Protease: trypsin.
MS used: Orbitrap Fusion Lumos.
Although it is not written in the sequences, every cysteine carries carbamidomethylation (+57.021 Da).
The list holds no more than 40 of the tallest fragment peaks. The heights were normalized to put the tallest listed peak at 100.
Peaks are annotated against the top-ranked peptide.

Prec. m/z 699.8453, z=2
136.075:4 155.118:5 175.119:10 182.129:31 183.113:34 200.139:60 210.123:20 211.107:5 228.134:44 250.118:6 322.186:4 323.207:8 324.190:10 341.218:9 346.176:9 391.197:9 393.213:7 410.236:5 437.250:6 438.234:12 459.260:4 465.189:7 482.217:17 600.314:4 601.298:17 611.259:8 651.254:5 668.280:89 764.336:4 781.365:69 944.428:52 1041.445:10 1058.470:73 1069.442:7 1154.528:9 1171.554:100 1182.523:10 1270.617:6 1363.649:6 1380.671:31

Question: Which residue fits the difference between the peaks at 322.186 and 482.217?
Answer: The match is cysteine (C) with carbamidomethylation: gap 160.031, residue mass 160.031.

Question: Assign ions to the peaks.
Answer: 175.12: y1, 322.19: y2, 482.22: y3, 611.26: y4, 668.28: y5, 781.37: y6, 944.43: y7, 1058.47: y8, 1171.55: y9, 1270.62: y10, 228.13: b2, 341.22: b3, 465.19: y3-NH3, 651.25: y5-NH3, 764.34: y6-NH3, 1041.45: y8-NH3, 1154.53: y9-NH3, 210.12: b2-H2O, 211.11: b2-NH3, 323.21: b3-H2O, 324.19: b3-NH3, 437.25: b4-H2O, 438.23: b4-NH3, 600.31: b5-H2O, 601.30: b5-NH3, 200.14: a2, 391.20: LNY internal, 136.08: immonium Y

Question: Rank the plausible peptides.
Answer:
#1 QVLNYLGECFR: near certain, 99%

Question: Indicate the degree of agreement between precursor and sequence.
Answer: Error in ppm: -0.1 (calculated m/z 699.8454).